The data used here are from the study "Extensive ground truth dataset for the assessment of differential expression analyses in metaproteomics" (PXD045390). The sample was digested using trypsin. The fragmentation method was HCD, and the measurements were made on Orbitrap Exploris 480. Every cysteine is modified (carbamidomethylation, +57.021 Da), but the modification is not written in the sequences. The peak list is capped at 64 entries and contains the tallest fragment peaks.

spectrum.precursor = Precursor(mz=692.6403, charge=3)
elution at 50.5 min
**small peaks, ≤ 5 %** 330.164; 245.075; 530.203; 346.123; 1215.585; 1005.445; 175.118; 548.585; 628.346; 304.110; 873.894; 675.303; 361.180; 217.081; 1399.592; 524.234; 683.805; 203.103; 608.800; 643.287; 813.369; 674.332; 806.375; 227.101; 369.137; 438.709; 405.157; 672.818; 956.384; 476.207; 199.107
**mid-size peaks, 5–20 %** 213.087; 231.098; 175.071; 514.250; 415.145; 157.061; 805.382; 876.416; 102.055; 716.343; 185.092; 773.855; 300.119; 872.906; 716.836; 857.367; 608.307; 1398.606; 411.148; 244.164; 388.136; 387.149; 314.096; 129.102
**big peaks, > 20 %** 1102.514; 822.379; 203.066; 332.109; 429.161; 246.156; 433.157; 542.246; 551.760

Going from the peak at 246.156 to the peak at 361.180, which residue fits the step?
A difference of 115.024 is observed; it matches aspartate (D), residue mass 115.027.

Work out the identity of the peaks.
175.118 -> y1 +R, 246.156 -> y2 +A, 361.180 -> y3 +D, 476.207 -> y4 +D, 805.382 -> y8, 876.416 -> y9 +A, 438.709 -> y9++, 1005.445 -> y10 +E, 1102.514 -> y11 +P, 551.760 -> y11++, 1215.585 -> y12 +I, 608.307 -> y12++, 672.818 -> y13++ +E, 716.343 -> y14++ +S, 773.855 -> y15++ +D, 822.379 -> y16++ +P, 872.906 -> y17++ +T, 203.066 -> b2 +SD, 332.109 -> b3 +E, 433.157 -> b4 +T, 530.203 -> b5 +P, 813.369 -> y16-H2O++, 314.096 -> b3-H2O, 415.145 -> b4-H2O, 956.384 -> b9-H2O, 175.071 -> a2, 304.110 -> a3, 185.092 -> int(PD-CO), 199.107 -> int(TP), 203.103 -> int(ET-CO), 213.087 -> int(PD), 217.081 -> int(SE), 227.101 -> int(PE), 231.098 -> int(ET), 245.075 -> int(DE), 300.119 -> int(PDS), 330.164 -> int(SEI), 346.123 -> int(DET), 429.161 -> int(PDSE), 542.246 -> int(PDSEI), 102.055 -> imm E

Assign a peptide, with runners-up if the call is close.
#1 SDETPDSEIPEAGSGKDDAR (99%)

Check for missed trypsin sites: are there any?
Number missed: 1, directly after K16.

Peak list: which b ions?
b2, b3, b4 and b5.

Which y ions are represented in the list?
y1, y2, y3, y4, y8, y9, y10, y11, y12, y13, y14, y15, y16 and y17.

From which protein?
Corrinoid adenosyltransferase (cobO, Q1MFF5, Rhizobium johnstonii), residues 2 to 21.